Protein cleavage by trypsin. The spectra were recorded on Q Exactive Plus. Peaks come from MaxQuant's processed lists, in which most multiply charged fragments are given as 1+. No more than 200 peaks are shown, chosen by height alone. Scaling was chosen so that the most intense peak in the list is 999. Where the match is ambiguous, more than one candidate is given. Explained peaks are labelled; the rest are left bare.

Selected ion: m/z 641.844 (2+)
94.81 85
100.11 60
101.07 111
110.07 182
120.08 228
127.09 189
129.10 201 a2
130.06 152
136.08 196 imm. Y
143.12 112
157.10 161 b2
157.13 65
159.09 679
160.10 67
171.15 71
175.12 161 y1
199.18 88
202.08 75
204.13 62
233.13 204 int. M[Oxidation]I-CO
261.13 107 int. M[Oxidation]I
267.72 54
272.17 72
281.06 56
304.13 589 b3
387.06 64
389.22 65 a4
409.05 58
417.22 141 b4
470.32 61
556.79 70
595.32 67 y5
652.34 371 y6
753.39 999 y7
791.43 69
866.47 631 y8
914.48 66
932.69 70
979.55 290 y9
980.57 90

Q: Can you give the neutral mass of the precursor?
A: 1281.673 Da, obtained as 2 × (m/z − 1.00728).

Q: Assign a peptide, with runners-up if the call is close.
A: GVM[Oxidation]ILTGYLGSR (0.99)

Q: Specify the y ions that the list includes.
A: y1, y5, y6, y7, y8 and y9.

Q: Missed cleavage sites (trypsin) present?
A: Missed cleavages: none.

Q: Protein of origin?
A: endopeptidase La (ALP65_100015, A0A3M5E3B1), residues 621 to 632; the same sequence is also encoded elsewhere (other genes: 6).